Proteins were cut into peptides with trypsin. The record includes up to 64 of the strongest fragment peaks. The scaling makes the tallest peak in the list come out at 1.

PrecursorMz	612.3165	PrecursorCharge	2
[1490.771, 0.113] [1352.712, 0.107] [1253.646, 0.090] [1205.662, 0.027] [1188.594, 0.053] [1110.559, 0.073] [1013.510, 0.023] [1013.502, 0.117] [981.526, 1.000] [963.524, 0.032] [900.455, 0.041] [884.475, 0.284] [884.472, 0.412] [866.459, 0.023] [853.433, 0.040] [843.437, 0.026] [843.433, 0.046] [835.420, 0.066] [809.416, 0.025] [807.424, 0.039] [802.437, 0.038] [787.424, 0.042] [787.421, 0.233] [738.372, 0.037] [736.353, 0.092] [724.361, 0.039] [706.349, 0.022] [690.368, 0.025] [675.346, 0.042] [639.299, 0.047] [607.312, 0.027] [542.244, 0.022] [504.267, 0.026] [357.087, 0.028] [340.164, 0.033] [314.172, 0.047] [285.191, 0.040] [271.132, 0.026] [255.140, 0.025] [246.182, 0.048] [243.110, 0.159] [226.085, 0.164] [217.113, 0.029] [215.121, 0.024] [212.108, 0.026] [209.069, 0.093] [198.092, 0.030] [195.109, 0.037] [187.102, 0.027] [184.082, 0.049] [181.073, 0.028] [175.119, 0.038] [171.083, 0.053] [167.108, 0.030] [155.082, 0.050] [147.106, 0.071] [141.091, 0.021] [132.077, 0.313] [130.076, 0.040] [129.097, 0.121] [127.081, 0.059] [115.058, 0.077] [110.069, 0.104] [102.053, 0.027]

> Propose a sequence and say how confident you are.
NQPPPSVEEVK
Assignment confidence: 0.99

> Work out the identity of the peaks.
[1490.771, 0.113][n/a] [1352.712, 0.107][n/a] [1253.646, 0.090][n/a] [1205.662, 0.027][n/a] [1188.594, 0.053][n/a] [1110.559, 0.073][n/a] [1013.510, 0.023][n/a] [1013.502, 0.117][n/a] [981.526, 1.000][y9] [963.524, 0.032][y9-H2O] [900.455, 0.041][n/a] [884.475, 0.284][n/a] [884.472, 0.412][y8] [866.459, 0.023][y8-H2O] [853.433, 0.040][n/a] [843.437, 0.026][n/a] [843.433, 0.046][n/a] [835.420, 0.066][n/a] [809.416, 0.025][n/a] [807.424, 0.039][n/a] [802.437, 0.038][n/a] [787.424, 0.042][n/a] [787.421, 0.233][y7] [738.372, 0.037][n/a] [736.353, 0.092][n/a] [724.361, 0.039][n/a] [706.349, 0.022][n/a] [690.368, 0.025][y6] [675.346, 0.042][n/a] [639.299, 0.047][internal PPSVEE] [607.312, 0.027][internal PPPSVE] [542.244, 0.022][internal PSVEE] [504.267, 0.026][y4] [357.087, 0.028][n/a] [340.164, 0.033][b3] [314.172, 0.047][n/a] [285.191, 0.040][n/a] [271.132, 0.026][n/a] [255.140, 0.025][n/a] [246.182, 0.048][y2] [243.110, 0.159][b2] [226.085, 0.164][b2-NH3] [217.113, 0.029][n/a] [215.121, 0.024][n/a] [212.108, 0.026][n/a] [209.069, 0.093][n/a] [198.092, 0.030][n/a] [195.109, 0.037][n/a] [187.102, 0.027][n/a] [184.082, 0.049][n/a] [181.073, 0.028][n/a] [175.119, 0.038][n/a] [171.083, 0.053][n/a] [167.108, 0.030][n/a] [155.082, 0.050][n/a] [147.106, 0.071][n/a] [141.091, 0.021][n/a] [132.077, 0.313][n/a] [130.076, 0.040][n/a] [129.097, 0.121][n/a] [127.081, 0.059][n/a] [115.058, 0.077][n/a] [110.069, 0.104][n/a] [102.053, 0.027][n/a]

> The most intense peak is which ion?
m/z 981.526 represents y9, namely the last 9 residues (PPPSVEEVK), charge 1+.

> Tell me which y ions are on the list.
y2, y4, y6, y7, y8 and y9.

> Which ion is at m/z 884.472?
m/z 884.472 is identified as y8, representing the last 8 residues (PPSVEEVK), charge 1+.